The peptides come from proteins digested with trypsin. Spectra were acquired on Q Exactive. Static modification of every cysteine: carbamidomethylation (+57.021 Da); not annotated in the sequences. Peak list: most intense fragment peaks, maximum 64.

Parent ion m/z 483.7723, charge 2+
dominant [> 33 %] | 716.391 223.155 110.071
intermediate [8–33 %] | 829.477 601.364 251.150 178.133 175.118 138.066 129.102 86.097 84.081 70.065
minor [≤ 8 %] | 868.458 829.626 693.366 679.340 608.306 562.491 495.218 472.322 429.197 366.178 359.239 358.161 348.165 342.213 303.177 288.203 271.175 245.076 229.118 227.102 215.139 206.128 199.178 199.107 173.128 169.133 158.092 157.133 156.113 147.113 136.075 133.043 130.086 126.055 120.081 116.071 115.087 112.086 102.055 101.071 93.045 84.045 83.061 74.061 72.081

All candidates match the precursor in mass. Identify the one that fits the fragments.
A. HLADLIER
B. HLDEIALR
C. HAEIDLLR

Answer: B
Matched b and y ions by option: 4 for A, 12 for B and 4 for C.

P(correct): 0.99
Ions assigned: {"imm H": 110.071, "y6": 716.391, "a2": 223.155, "y7": 829.477, "b2": 251.150, "y1": 175.118, "imm L/I": 86.097, "y5": 601.364, "y4": 472.322, "internal LDE": 358.161, "imm E-H2O": 84.045, "b3-H2O": 348.165, "y2-NH3": 271.175, "y1-NH3": 158.092, "y3-NH3": 342.213, "b6": 679.340, "internal DE": 245.076, "y3": 359.239, "internal DEIA": 429.197, "b3": 366.178, "imm E": 102.055, "y2": 288.203, "b5": 608.306, "b4": 495.218, "internal LD": 229.118, "imm R-NH3": 112.086}